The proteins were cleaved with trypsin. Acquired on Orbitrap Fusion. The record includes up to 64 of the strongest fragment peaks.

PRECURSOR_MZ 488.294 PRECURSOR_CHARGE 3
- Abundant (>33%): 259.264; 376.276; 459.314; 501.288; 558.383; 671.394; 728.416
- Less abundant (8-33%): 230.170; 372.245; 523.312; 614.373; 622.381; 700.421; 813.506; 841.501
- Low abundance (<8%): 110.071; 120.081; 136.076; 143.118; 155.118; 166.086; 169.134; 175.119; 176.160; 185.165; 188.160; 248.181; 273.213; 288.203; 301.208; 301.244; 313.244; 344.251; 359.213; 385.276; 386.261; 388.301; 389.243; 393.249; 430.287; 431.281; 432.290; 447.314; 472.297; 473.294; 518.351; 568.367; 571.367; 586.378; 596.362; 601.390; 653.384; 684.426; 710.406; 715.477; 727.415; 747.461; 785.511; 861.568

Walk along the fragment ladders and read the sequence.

The 3+ precursor ion, m/z 488.294, has neutral mass 1461.860 Da.

From the C-terminus, the y series, with water plus one proton (19.018) as its origin:
y1 376.276: +357.258 = K(+229.16)
y2 523.312: +147.036 = M(+15.99)
y3 622.381: +99.069 = V
Going from the last y ion to the whole peptide (MH+): 840.49 = an open gap

b ions in order from the N-terminus, measured from a proton (1.007):
b1 301.208: +300.201 = A with the terminal +229.16
b2 372.245: +71.037 = A
b3 501.288: +129.043 = E
b4 614.373: +113.085 = L/I
b5 671.394: +57.021 = G
b6 728.416: +57.022 = G
b7 841.501: +113.085 = L/I
Delta mass, final b ion to full peptide (MH+ minus water): 603.36 = an open gap

The matching peptide is [TMT6plex]-AAELGGIVM[Oxidation]K[TMT6plex]; 1461.863 Da is its calculated mass. The steps do not tell L from I, so the letters chosen there are not shown by the ladders.

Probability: 99%
Peaks accounted for:
230.170 → intact tag
273.213 → a1
301.208 → b1
344.251 → a2
372.245 → b2
376.276 → y1
459.314 → y2-CH4SO
473.294 → a3
501.288 → b3
523.312 → y2
558.383 → y3-CH4SO
586.378 → a4
596.362 → b4-H2O
614.373 → b4
622.381 → y3
653.384 → b5-H2O
671.394 → b5
700.421 → a6
710.406 → b6-H2O
728.416 → b6
785.511 → y6-CH4SO
813.506 → a7
841.501 → b7